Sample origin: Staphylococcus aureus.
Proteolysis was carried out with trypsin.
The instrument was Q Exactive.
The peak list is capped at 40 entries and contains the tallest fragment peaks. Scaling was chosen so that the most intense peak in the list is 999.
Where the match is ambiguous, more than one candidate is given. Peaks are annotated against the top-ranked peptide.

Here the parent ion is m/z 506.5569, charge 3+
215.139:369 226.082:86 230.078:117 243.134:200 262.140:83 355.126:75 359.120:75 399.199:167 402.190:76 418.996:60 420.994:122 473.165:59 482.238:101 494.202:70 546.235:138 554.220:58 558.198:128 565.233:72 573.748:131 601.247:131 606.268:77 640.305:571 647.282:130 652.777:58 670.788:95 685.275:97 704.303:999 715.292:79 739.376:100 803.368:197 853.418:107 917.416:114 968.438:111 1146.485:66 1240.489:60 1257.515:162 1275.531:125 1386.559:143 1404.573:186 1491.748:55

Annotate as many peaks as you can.
215.139 → a2
230.078 → internal ND
243.134 → b2
262.140 → y2
359.120 → internal END
399.199 → y3
402.190 → y7++
473.165 → internal ENDN
482.238 → y4-CH4SO
546.235 → y4
565.233 → y10-NH3++
573.748 → y10++
601.247 → b5
640.305 → y6-CH4SO
647.282 → y5
704.303 → y6
715.292 → b6
739.376 → y7-CH4SO
803.368 → y7
853.418 → y8-CH4SO
917.416 → y8
1146.485 → y10
1257.515 → y11-H2O
1275.531 → y11
1386.559 → y12-H2O
1404.573 → y12

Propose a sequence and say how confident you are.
{"IEENDNVGTM[+15.9949]HDK": "99%"}

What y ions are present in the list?
y2, y3, y4, y5, y6, y7, y8, y10, y11 and y12.